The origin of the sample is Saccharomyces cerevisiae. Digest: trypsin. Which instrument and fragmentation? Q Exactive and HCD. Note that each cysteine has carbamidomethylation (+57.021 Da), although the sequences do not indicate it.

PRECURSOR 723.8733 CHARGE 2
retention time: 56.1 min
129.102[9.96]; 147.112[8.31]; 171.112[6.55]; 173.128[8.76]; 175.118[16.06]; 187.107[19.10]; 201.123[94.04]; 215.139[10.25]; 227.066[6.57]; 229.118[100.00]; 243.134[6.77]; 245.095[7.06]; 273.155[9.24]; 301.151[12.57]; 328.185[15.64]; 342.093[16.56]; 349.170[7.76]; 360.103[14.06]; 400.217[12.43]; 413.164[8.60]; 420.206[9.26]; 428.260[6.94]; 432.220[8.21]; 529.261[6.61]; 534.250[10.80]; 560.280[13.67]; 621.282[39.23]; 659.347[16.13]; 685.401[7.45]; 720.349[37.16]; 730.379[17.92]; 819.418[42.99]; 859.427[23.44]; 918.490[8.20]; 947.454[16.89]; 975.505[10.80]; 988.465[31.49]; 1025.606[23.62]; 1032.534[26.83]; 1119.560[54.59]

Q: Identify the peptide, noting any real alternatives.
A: DLVSGGVVVSNASDK (99%)

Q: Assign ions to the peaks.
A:
| m/z | ion |
|---|---|
| 229.118 | b(2)+ |
| 201.123 | a(2)+ |
| 1119.560 | y(12)+ |
| 819.418 | y(8)+ |
| 621.282 | y(6)+ |
| 720.349 | y(7)+ |
| 1032.534 | y(11)+ |
| 187.107 | internal VS |
| 328.185 | b(3)+ |
| 560.280 | y(12)++ |
| 301.151 | internal VSN |
| 400.217 | internal VVSN |
| 975.505 | y(10)+ |
| 534.250 | y(5)+ |
| 129.102 | y(1)-H2O+ |
| 420.206 | y(4)+ |
| 147.112 | y(1)+ |
| 918.490 | y(9)+ |
| 349.170 | y(3)+ |
| 529.261 | b(6)+ |

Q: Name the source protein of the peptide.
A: V-type proton ATPase subunit E (VMA4, P22203), residues 182 to 196.

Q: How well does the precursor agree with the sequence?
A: Theory gives m/z 723.8754; the error is then -2.9 ppm.

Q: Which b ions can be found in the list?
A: b2, b3 and b6.

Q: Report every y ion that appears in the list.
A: y1, y3, y4, y5, y6, y7, y8, y9, y10, y11 and y12.